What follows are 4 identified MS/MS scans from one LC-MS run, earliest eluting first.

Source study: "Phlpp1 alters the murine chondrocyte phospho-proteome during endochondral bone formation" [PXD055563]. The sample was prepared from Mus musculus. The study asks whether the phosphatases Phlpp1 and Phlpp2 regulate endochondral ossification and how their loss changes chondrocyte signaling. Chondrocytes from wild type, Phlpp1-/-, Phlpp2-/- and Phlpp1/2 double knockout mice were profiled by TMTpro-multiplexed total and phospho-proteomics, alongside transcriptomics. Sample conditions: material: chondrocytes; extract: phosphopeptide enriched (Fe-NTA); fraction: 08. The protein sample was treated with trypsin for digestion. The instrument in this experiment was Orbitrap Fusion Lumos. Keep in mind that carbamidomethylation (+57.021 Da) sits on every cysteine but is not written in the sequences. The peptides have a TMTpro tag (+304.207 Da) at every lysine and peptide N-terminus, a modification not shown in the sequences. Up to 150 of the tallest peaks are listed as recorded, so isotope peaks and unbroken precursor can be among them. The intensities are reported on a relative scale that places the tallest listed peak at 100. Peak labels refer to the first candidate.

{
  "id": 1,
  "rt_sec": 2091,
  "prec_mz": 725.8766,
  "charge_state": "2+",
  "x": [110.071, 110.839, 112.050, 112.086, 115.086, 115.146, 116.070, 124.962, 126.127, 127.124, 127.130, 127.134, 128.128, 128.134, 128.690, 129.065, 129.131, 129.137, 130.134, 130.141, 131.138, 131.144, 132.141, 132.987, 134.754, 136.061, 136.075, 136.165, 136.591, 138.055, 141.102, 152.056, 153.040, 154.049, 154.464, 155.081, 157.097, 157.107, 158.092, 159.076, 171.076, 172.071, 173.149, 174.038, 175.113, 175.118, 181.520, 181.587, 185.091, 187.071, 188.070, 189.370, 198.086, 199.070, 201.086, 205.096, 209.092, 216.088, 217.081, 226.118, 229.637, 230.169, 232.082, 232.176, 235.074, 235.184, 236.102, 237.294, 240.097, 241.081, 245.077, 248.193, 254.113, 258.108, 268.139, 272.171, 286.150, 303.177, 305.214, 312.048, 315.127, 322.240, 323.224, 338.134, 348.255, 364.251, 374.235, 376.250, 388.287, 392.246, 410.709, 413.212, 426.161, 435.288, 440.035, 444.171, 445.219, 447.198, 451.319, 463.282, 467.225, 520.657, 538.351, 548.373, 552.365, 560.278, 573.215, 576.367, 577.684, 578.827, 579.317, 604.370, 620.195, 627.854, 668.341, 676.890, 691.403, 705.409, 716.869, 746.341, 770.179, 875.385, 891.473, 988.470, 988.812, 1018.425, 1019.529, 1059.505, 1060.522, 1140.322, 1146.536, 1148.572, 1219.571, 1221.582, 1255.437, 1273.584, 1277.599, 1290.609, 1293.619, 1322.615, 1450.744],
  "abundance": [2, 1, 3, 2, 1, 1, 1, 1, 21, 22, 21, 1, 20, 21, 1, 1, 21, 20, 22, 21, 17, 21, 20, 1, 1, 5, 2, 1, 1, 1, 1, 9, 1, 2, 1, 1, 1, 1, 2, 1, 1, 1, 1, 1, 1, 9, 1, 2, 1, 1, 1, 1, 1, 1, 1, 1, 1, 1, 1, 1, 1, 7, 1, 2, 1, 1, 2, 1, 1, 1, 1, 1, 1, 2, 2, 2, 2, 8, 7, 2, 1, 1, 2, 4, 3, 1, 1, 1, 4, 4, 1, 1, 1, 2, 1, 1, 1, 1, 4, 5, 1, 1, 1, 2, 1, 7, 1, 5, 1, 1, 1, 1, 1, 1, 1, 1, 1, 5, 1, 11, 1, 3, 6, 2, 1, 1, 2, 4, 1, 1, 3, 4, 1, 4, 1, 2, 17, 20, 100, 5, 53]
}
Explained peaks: 175.118 y(1) +R, 303.177 y(2) +Q, 560.278 y(4) +QE, 746.341 y(6) +GE, 875.385 y(7) +E, 988.470 y(8) +I, 1059.505 y(9) +A, 392.246 b(1) +S, 463.282 b(2) +A, 576.367 b(3) +I, 705.409 b(4) +E, 891.473 b(6) +GE, 1019.529 b(7) +Q, 1148.572 b(8) +E, 157.107 y(1)-H2O, 158.092 y(1)-NH3, 286.150 y(2)-NH3, 364.251 a(1), 435.288 a(2), 548.373 a(3), 716.869 p-H2O++, 1450.744 p, 315.127 int. GEQ, 444.171 int. EGEQ, 112.086 imm R-NH3, 305.214 whole tag, 126.127 reporter ion, 127.124 reporter ion, 127.130 reporter ion, 127.134 reporter ion, 128.128 reporter ion, 128.134 reporter ion, 129.131 reporter ion, 129.137 reporter ion, 130.134 reporter ion, 130.141 reporter ion, 131.138 reporter ion, 131.144 reporter ion, 132.141 reporter ion
Best hit: SAIEGEQEQR (confident, 99%)
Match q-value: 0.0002
From protein: Prolyl 3-hydroxylase 3 (P3h3, Q8CG70)
Organism: Mus musculus

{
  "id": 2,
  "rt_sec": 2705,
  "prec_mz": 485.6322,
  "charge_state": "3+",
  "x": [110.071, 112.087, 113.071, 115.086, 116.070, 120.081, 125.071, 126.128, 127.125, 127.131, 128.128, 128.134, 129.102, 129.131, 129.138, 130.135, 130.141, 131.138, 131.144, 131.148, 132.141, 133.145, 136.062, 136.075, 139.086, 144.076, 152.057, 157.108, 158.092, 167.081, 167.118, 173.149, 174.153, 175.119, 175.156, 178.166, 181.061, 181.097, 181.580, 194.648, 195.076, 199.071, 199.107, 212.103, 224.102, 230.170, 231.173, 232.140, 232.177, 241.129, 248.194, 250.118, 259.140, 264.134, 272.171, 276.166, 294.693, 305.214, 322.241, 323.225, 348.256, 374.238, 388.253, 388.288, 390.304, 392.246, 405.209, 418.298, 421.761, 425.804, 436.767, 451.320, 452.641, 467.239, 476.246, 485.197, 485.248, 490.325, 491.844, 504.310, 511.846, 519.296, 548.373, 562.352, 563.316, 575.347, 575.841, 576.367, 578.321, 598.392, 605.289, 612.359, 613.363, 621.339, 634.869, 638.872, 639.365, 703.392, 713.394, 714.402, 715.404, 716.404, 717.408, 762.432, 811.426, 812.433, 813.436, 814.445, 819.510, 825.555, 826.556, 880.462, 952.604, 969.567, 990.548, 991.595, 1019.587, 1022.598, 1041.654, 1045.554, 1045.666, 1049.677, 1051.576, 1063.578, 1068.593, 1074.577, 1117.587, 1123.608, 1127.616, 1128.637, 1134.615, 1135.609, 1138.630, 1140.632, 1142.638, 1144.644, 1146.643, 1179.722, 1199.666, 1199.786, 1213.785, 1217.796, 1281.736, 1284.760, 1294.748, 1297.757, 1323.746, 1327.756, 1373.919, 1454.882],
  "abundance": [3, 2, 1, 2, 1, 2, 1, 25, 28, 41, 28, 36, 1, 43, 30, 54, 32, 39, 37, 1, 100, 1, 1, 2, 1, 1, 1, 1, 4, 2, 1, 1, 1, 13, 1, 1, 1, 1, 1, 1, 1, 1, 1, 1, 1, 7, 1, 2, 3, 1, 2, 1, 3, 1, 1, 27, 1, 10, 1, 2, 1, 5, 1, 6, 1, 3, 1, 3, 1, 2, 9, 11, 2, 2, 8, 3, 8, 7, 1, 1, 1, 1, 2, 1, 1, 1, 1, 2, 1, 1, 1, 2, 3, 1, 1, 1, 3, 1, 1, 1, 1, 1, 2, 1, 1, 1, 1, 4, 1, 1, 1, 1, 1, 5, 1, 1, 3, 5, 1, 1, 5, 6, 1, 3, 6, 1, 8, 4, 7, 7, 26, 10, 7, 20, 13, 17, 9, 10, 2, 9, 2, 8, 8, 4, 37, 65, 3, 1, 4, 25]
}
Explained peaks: 175.119 y(1) +R, 276.166 y(2) +T, 405.209 y(3) +E, 476.246 y(4) +A, 605.289 y(5) +E, 519.296 y(6)++ +K, 418.298 b(1) +L, 425.804 b(2)++ +K, 490.325 b(3)++ +E, 1179.722 b(5) +AE, 157.108 y(1)-H2O, 158.092 y(1)-NH3, 259.140 y(2)-NH3, 1019.587 y(6)-H2O, 390.304 a(1), 1454.882 p, 112.087 imm R-NH3, 305.214 whole tag, 126.128 reporter ion, 127.125 reporter ion, 127.131 reporter ion, 128.128 reporter ion, 128.134 reporter ion, 129.131 reporter ion, 129.138 reporter ion, 130.135 reporter ion, 130.141 reporter ion, 131.138 reporter ion, 131.144 reporter ion, 131.148 reporter ion, 132.141 reporter ion, 133.145 reporter ion
Best hit: LKEAETR (confident, 99%)
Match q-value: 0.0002

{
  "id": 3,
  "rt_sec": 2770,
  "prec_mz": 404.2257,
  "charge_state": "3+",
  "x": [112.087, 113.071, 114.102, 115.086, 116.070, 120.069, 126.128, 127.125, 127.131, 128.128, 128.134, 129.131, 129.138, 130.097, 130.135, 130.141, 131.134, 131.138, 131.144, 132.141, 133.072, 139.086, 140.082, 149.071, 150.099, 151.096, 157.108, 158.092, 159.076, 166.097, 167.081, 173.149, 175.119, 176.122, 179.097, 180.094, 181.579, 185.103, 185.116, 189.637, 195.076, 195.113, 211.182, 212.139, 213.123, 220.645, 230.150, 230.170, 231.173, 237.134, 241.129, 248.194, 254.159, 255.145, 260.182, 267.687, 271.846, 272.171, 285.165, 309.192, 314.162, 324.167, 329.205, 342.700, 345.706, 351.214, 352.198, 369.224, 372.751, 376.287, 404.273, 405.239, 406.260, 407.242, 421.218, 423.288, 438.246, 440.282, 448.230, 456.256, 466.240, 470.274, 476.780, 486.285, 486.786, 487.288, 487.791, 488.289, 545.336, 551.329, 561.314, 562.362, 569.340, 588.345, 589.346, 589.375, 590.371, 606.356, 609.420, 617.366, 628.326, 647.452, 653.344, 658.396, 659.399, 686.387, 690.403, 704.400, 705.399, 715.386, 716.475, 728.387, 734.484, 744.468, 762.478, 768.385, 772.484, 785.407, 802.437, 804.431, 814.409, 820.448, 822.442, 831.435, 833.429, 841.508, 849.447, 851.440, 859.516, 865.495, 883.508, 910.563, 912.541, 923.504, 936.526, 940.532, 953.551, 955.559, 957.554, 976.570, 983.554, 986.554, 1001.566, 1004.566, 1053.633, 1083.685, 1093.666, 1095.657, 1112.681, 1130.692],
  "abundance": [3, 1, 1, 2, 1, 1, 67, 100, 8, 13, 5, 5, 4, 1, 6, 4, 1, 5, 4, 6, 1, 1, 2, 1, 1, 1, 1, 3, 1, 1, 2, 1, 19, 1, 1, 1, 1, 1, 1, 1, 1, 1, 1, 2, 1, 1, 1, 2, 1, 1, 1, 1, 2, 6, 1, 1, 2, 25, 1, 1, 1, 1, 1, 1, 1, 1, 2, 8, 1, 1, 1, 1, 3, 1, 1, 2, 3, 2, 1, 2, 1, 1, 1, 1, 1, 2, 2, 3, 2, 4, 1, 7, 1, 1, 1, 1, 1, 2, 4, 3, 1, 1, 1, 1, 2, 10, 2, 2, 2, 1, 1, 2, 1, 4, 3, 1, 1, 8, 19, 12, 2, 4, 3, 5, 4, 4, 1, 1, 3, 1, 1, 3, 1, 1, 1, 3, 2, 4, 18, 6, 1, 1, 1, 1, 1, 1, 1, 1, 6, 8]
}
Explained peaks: 175.119 y(1) +R, 272.171 y(2) +P, 369.224 y(3) +P, 185.116 y(3)++, 406.260 b(1) +T, 562.362 b(2) +R, 157.108 y(1)-H2O, 158.092 y(1)-NH3, 254.159 y(2)-H2O, 255.145 y(2)-NH3, 351.214 y(3)-H2O, 352.198 y(3)-NH3, 438.246 y(4)-H3PO4, 551.329 y(5)-H3PO4, 545.336 b(2)-NH3, 744.468 b(4)-H3PO4, 647.452 a(3), 112.087 imm R-NH3, 126.128 reporter ion, 127.125 reporter ion, 127.131 reporter ion, 128.128 reporter ion, 128.134 reporter ion, 129.131 reporter ion, 129.138 reporter ion, 130.135 reporter ion, 130.141 reporter ion, 131.134 reporter ion, 131.138 reporter ion, 131.144 reporter ion, 132.141 reporter ion, 176.122 y(1) iso1
Best hit: TRLS[+79.9663]PPR (confident, 99%)
From protein: RNA-binding protein 14 (Rbm14, Q8C2Q3)
Organism: Mus musculus

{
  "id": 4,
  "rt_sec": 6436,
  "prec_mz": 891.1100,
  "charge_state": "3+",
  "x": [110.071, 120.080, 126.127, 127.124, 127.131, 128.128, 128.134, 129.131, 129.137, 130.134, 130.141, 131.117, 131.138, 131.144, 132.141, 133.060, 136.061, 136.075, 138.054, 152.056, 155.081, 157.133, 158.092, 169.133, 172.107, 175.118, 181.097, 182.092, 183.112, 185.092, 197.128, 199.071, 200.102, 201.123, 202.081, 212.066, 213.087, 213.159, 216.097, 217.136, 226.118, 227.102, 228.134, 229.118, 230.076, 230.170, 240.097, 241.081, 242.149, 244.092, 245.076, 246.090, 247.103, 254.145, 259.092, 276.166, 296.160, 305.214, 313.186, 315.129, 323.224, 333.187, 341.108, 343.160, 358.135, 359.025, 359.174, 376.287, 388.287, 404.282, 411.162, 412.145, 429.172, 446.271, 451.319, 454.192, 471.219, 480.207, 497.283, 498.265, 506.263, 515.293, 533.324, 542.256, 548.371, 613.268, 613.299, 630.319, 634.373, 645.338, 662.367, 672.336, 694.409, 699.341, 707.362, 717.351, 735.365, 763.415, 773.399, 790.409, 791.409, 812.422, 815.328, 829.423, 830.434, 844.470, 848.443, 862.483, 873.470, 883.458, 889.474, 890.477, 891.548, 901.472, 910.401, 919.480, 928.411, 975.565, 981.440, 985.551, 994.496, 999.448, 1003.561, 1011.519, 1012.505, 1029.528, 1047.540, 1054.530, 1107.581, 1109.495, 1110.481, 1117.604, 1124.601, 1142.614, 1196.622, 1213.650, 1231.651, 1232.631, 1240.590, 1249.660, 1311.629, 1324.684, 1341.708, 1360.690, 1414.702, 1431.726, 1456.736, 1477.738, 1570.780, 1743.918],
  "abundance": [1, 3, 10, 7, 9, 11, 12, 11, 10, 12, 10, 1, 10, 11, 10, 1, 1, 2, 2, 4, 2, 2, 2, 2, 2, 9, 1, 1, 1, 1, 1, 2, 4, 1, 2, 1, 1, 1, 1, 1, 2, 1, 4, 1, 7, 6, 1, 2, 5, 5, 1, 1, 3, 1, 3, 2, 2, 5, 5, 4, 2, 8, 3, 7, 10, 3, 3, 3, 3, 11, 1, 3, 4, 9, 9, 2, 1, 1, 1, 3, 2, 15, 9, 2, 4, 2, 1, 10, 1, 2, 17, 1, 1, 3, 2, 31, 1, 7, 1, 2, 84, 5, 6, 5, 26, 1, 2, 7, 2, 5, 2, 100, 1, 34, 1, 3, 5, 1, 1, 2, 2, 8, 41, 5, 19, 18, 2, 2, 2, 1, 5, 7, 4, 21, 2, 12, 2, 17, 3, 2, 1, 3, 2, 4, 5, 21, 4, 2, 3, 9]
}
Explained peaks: 175.118 y(1) +R, 276.166 y(2) +T, 333.187 y(3) +G, 446.271 y(4) +L, 613.268 y(5) +S[+79.9663], 815.328 y(7) +SD, 928.411 y(8) +L, 999.448 y(9) +A, 1240.590 y(11) +LQ, 1311.629 y(12) +A, 404.282 b(1) +V, 533.324 b(2) +E, 662.367 b(3) +E, 791.409 b(4) +E, 1003.561 b(6) +VI, 1117.604 b(7) +N, 1232.631 b(8) +D, 1360.690 b(9) +Q, 1431.726 b(10) +A, 1743.918 b(13) +LQA, 158.092 y(1)-NH3, 515.293 y(5)-H3PO4, 630.319 y(6)-H3PO4, 717.351 y(7)-H3PO4, 830.434 y(8)-H3PO4, 910.401 y(8)-H2O, 901.472 y(9)-H3PO4, 981.440 y(9)-H2O, 1029.528 y(10)-H3PO4, 1109.495 y(10)-H2O, 1110.481 y(10)-NH3, 1142.614 y(11)-H3PO4, 1213.650 y(12)-H3PO4, 1341.708 y(13)-H3PO4, 1456.736 y(14)-H3PO4, 1570.780 y(15)-H3PO4, 773.399 b(4)-H2O, 985.551 b(6)-H2O, 1414.702 b(10)-NH3, 376.287 a(1), 634.373 a(3), 763.415 a(4), 975.565 a(6), 172.107 int. QA-CO, 183.112 int. LS-H2O, 200.102 int. QA, 201.123 int. LS, 202.081 int. ND-CO, 213.159 int. VI, 216.097 int. DQ-CO, 228.134 int. IN, 229.118 int. EV, 230.076 int. ND, 241.081 int. EE-H2O, 242.149 int. LQ, 244.092 int. DQ, 259.092 int. EE, 313.186 int. QAL, 315.129 int. DQA, 343.160 int. IND, 358.135 int. NDQ, 429.172 int. NDQA, 471.219 int. INDQ, 305.214 whole tag, 126.127 reporter ion, 127.124 reporter ion, 127.131 reporter ion, 128.128 reporter ion, 128.134 reporter ion, 129.131 reporter ion, 129.137 reporter ion, 130.134 reporter ion, 130.141 reporter ion, 131.138 reporter ion, 131.144 reporter ion, 132.141 reporter ion
Best hit: VEEEVINDQALQALSDS[+79.9663]LGTR (confident, 99%)
From protein: Calpastatin (Cast, P51125)
Organism: Mus musculus